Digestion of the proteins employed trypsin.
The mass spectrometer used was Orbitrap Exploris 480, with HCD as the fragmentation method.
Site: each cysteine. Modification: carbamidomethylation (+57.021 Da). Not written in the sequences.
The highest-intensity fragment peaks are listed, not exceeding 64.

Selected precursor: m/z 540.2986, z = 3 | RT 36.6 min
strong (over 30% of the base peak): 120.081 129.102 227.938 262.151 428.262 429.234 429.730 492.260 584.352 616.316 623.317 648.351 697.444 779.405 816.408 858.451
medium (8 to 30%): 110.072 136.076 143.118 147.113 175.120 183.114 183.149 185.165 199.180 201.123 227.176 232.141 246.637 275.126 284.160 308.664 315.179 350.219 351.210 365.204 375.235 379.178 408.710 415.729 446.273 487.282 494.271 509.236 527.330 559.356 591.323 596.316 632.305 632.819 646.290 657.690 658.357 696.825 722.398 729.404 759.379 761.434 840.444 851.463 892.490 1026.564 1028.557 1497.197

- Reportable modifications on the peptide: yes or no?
  Yes (oxidation on M12).

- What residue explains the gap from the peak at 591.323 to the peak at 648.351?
  Taking the difference yields 57.028, in agreement with glycine (G), residue mass 57.021.

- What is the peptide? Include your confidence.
  VLHHELELGVIM(ox)GR 99%

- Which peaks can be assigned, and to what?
  110.072 (imm. H) | 175.120 (y1) | 185.165 (a2) | 232.141 (y2) | 246.637 (y4²⁺) | 308.664 (b5²⁺) | 315.179 (y3-CH4SO) | 350.219 (b3) | 365.204 (b6²⁺) | 379.178 (y3) | 428.262 (y4-CH4SO) | 429.730 (b7²⁺) | 487.282 (b4) | 492.260 (y4) | 509.236 (internal HELE) | 527.330 (y5-CH4SO) | 584.352 (y6-CH4SO) | 591.323 (y5) | 616.316 (b5) | 648.351 (y6) | 729.404 (b6) | 761.434 (y7) | 840.444 (b7-H2O) | 858.451 (b7) | 1028.557 (b9)

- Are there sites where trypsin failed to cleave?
  No.